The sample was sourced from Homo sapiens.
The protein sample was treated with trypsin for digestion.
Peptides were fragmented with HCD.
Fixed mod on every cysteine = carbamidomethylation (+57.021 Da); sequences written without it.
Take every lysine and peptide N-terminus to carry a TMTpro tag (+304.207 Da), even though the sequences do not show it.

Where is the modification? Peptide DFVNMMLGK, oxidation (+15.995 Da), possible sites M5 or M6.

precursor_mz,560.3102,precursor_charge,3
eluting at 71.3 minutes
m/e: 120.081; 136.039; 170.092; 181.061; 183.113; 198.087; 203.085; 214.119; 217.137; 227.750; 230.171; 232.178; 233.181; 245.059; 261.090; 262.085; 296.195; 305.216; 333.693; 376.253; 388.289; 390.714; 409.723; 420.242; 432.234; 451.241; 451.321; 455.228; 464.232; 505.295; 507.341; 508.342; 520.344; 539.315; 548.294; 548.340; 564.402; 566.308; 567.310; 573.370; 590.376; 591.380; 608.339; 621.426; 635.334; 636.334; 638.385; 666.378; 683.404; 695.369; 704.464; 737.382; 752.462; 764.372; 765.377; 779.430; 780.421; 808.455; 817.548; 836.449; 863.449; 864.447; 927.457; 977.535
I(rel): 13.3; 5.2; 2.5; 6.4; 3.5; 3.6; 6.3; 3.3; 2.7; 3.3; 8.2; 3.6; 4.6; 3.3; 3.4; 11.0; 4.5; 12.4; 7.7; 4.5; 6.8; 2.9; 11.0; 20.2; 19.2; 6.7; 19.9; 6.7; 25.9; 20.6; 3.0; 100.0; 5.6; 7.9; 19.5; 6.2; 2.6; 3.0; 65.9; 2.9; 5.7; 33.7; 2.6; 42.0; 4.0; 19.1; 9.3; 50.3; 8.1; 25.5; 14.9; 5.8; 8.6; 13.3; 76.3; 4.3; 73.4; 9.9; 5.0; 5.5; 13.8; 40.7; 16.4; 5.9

Modification at M5 explains y4 at 752.462 and b5 at 927.457; modification at M6 does not. The site of modification is M5; the peptide is DFVNM[Oxidation]MLGK.

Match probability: 0.99
Peak labels:
508.342: y2
780.421: b4
567.310: b2
666.378: b3
621.426: y3
420.242: b1
451.321: y1
548.294: y7-17^2+
927.457: b5
120.081: immonium F
305.216: tag ion
262.085: int NM[Oxidation]
638.385: a3
752.462: y4
539.315: a2
214.119: int VN